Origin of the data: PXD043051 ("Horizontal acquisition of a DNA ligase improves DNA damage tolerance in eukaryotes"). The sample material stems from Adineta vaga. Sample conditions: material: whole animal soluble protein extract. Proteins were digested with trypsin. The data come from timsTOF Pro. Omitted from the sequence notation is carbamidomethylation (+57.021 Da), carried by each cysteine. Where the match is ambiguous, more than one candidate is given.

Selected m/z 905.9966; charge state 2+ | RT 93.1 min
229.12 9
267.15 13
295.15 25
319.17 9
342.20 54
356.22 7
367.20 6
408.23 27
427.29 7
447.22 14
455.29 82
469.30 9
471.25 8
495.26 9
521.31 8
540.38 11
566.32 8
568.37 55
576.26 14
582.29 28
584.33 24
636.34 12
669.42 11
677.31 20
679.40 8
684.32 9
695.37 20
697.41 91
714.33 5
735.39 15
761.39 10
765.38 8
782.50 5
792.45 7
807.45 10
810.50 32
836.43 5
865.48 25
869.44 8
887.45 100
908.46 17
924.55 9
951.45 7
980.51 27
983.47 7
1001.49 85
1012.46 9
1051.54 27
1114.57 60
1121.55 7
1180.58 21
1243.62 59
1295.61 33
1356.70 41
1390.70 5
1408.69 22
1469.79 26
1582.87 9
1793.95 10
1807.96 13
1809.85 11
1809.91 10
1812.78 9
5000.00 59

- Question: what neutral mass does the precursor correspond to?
  First m/z − 1.00728, then × 2: 1809.979 Da.

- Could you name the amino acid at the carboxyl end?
  K (lysine).

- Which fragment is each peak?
  - 229.12: b2
- 342.20: b3
- 356.22: int(LLE)
- 427.29: a4
- 447.22: y5
- 455.29: b4
- 469.30: int(ILLE)
- 540.38: a5
- 568.37: b5
- 576.26: y6
- 669.42: a6
- 677.31: y7
- 679.40: b6-H2O
- 697.41: b6
- 735.39: y14 2+
- 782.50: a7
- 810.50: b7
- 869.44: y9-H2O
- 887.45: y9
- 924.55: b8
- 1001.49: y10
- 1114.57: y11
- 1243.62: y12
- 1356.70: y13
- 1469.79: y14
- 1582.87: y15

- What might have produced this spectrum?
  {"DIILLEINPLTEGADGK": "almost certain, 99%"}

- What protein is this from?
  Succinate--CoA ligase [ADP-forming] subunit beta, mitochondrial (EDS130_LOCUS8313, A0A813XL43, Adineta ricciae), residues 227 to 243; number of other genes with the same peptide: 1.